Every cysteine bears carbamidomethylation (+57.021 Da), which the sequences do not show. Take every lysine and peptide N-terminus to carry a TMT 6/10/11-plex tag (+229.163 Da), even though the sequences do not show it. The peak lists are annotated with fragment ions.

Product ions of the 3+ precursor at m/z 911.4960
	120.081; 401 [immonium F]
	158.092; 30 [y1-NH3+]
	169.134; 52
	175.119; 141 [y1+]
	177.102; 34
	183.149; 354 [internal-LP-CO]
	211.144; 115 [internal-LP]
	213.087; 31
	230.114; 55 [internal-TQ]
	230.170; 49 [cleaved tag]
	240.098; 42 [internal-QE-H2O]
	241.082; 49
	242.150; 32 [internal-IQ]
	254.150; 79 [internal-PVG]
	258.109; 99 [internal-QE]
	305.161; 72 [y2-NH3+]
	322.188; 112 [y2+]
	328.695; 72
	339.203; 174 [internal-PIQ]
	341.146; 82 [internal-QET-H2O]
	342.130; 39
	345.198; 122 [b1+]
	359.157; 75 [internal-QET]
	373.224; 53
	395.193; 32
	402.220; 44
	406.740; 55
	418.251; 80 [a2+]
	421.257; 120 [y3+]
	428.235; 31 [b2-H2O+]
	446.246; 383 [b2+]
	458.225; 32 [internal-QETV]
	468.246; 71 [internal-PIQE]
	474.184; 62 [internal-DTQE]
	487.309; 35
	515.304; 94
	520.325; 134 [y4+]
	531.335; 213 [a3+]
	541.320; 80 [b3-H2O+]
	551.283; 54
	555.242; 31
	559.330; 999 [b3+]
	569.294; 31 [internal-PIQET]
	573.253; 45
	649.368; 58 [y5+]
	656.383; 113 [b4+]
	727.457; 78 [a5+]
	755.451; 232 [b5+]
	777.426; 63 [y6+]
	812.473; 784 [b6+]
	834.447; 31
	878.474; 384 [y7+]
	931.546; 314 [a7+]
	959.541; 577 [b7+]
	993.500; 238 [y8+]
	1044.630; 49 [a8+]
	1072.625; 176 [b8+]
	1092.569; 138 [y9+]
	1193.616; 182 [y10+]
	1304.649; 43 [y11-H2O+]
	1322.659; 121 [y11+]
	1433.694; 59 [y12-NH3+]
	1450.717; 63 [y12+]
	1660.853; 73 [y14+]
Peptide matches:
* DTLPVGFIPIQETVDTQEVVFR, 0.99
Mods: only the fixed ones | Molecular formula: C122[13C]4H199N28[15N]O38 | Monoisotopic mass: 2731.4635 Da | Matched intensity: 91% | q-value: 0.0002 | Protein: Multivesicular body subunit 12B (Mvb12b, A0ABK0L6V2)

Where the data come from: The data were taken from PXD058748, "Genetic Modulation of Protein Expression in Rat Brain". Sample source (organism): Rattus norvegicus. Sample details: material: whole brain. Digestion of the proteins employed trypsin. Instrument: Orbitrap Fusion, HCD.